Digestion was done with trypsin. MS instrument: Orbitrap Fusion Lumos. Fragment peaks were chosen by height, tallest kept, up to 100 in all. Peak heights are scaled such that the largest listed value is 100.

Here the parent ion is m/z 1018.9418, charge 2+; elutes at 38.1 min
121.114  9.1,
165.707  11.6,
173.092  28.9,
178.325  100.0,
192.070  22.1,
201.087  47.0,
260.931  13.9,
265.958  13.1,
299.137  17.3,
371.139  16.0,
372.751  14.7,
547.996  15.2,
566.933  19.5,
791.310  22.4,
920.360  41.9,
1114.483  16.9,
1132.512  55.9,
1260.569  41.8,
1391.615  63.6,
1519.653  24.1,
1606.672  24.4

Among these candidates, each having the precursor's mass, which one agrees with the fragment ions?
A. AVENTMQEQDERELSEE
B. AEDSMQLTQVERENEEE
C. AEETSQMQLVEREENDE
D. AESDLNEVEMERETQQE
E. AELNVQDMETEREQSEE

C: AEETSQMQLVEREENDE. Ion matches (b and y): 1 for A, 1 for B, 8 for C, 1 for D and 1 for E.

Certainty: 0.99
Assigned peaks:
  1391.615 y11
  1132.512 y9
  201.087 b2
  920.360 y7
  1260.569 y10
  173.092 a2
  1606.672 y13
  1519.653 y12
  791.310 y6
  1114.483 y9-H2O